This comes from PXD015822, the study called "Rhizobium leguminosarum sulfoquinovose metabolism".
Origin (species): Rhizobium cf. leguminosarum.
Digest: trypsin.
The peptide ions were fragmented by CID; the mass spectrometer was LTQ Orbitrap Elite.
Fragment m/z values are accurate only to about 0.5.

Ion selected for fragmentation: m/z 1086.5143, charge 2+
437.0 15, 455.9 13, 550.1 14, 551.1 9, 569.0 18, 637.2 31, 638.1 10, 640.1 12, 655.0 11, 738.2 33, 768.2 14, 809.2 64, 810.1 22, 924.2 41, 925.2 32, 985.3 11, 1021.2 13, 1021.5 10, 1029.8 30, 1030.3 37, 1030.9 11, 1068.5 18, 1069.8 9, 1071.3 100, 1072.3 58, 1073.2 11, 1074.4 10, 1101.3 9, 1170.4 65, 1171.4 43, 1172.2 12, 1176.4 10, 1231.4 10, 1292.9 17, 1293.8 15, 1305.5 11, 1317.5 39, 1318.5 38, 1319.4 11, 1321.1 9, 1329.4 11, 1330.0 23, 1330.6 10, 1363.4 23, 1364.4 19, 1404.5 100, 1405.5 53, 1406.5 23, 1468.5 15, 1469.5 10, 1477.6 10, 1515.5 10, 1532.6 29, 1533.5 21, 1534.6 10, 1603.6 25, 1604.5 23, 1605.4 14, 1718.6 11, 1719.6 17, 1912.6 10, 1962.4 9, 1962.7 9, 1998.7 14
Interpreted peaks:
mz,ion
550.1,y4
637.2,y5 +S
738.2,y6 +T
809.2,y7 +A
924.2,y8 +D
1071.3,y9 +F
1170.4,y10 +V
1317.5,y11 +F
1404.5,y12 +S
1532.6,y13 +Q
1603.6,y14 +A
1718.6,y15 +D
1030.3,y18++ +PNE
569.0,b5
640.1,b6 +A
768.2,b7 +Q
1101.3,b10 +SFV
1363.4,b12 +FD
1515.5,y13-NH3
985.3,b9-NH3
1231.4,b11-NH3
437.0,y3 or b4-NH3
638.1,y5 13C
810.1,y7 13C
1072.3,y9 13C
1171.4,y10 13C
1318.5,y11 13C
1364.4,b12 13C
1405.5,y12 13C
1533.5,y13 13C
Shortlist:
#1 LPNEDAQSFVFDATSLFDR 0.99
Modifications: none | Mass error: -1.4 ppm | Cleavages seen: 13 of 18 | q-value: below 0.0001 | Precursor neutral mass: 2171.014 Da | Order not shown by the fragments: P2-E4, L16-R19